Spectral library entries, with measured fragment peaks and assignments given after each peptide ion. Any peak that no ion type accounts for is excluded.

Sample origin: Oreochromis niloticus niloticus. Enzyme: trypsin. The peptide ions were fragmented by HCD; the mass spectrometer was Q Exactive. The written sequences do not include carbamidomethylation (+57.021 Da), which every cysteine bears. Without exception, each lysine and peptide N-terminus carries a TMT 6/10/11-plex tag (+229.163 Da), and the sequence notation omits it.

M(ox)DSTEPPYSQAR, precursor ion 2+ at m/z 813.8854
112.087; 2 R-NH3 immonium
136.076; 1 Y immonium
158.093; 2 y1-NH3
175.119; 10 y1
229.130; 2 y2-NH3
230.171; 17 intact tag
246.156; 2 y2
358.176; 1 internal PPY
377.206; 1 b1
428.235; 12 b2-CH4SO
444.220; 1 y4-NH3
461.249; 1 y4
492.234; 2 b2
515.269; 2 b3-CH4SO
616.315; 4 b4-CH4SO
721.362; 2 y6
745.358; 20 b5-CH4SO
781.888; 100 p-CH4SO++
801.392; 6 y7-NH3
809.356; 5 b5
818.417; 27 y7
842.414; 2 b6-CH4SO
947.460; 3 y8
1048.508; 3 y9
1102.527; 2 b8-CH4SO
1135.538; 8 y10
1250.569; 3 y11
Confidence: confident

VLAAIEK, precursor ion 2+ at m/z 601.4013
102.056; 6 E immonium
230.171; 100 intact tag
301.244; 21 a1
329.239; 24 b1
376.276; 40 y1
442.324; 16 b2
505.318; 6 y2
513.361; 8 b3
584.399; 6 b4
618.404; 4 y3
689.441; 5 y4
697.480; 4 b5
760.478; 8 y5
826.525; 5 b6
873.562; 12 y6
Confidence: confident

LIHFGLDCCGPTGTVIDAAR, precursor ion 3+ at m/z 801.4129
110.072; 77 H immonium
120.081; 74 F immonium
133.043; 31 C(cam) immonium
155.082; 9 internal GP
158.093; 9 y1-NH3
171.113; 23 internal GL
175.119; 49 y1
199.108; 8 internal PT
205.098; 8 internal FG
229.130; 7 y2-NH3
230.171; 27 intact tag
246.156; 10 y2
256.130; 7 internal GPT
276.065; 8 internal DC
286.140; 6 internal GLD
297.203; 66 b3++
315.260; 15 a1
317.194; 100 y3
343.255; 50 b1
370.737; 21 b4++
399.248; 96 b5++
428.345; 12 a2
432.221; 23 y4
433.207; 11 internal FGLD
455.790; 17 b6++
456.339; 97 b2
500.776; 10 y10++
513.304; 100 b7++
545.306; 28 y5
565.404; 19 a3
593.324; 23 b8++
593.399; 99 b3
644.374; 23 y6
673.336; 7 b9++
701.846; 15 b10++
740.468; 23 b4
745.423; 22 y7
797.490; 21 b5
870.928; 5 b14-H2O++
882.577; 6 a6
903.491; 35 y9
910.573; 12 b6
982.534; 7 y10-H2O
1000.544; 65 y10
1025.600; 24 b7
1039.556; 7 y11-H2O
1057.566; 74 y11
1217.596; 24 y12
1377.631; 15 y13
1402.686; 7 b10
1492.656; 11 y14
Confidence: confident

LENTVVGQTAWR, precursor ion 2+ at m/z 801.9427
101.071; 4 Q immonium
102.055; 13 E immonium
112.088; 4 R-NH3 immonium
158.093; 7 y1-NH3
159.092; 15 W immonium
175.119; 39 y1
230.171; 100 intact tag
315.260; 17 a1
343.255; 19 b1
344.172; 12 y2-NH3
472.297; 10 b2
586.337; 9 b3
687.388; 9 b4
786.455; 11 b5
792.941; 15 p-H2O++
793.433; 13 p-NH3++
885.527; 15 b6
942.544; 7 b7
1131.586; 9 y10
1260.626; 12 y11
Confidence: confident